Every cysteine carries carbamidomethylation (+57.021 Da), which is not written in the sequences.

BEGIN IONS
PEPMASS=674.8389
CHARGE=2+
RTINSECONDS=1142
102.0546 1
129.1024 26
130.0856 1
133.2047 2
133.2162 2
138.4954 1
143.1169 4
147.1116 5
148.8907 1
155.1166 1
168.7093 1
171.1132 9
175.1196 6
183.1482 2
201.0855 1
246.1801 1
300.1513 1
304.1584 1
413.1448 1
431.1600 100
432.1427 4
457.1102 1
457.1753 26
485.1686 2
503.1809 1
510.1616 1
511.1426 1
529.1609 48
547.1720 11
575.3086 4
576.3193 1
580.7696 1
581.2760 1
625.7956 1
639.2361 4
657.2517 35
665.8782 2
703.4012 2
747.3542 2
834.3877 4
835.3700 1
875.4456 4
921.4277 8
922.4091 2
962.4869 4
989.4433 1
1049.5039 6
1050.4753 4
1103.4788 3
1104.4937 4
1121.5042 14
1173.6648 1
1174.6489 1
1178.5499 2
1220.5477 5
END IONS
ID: KVAESSGDSGANVK
Confidence: 90%
Chemical formula: C54H93N17O23 | Precursor mass error: +0.2 ppm | Intensity explained: 22% | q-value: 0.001 | Precursor neutral mass: 1347.663 Da
Peak labels: 147.1116 is y1 | 246.1801 is y2 | 575.3086 is y6 | 747.3542 is y8 | 834.3877 is y9 | 921.4277 is y10 | 1050.4753 is y11 | 1121.5042 is y12 | 1220.5477 is y13 | 989.4433 is b11 | 1103.4788 is b12 | 129.1024 is y1-H2O | 130.0856 is y1-NH3 | 1104.4937 is y12-NH3 | 102.0546 is imm E

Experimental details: Proteolysis was carried out with trypsin. Data were collected on Q Exactive.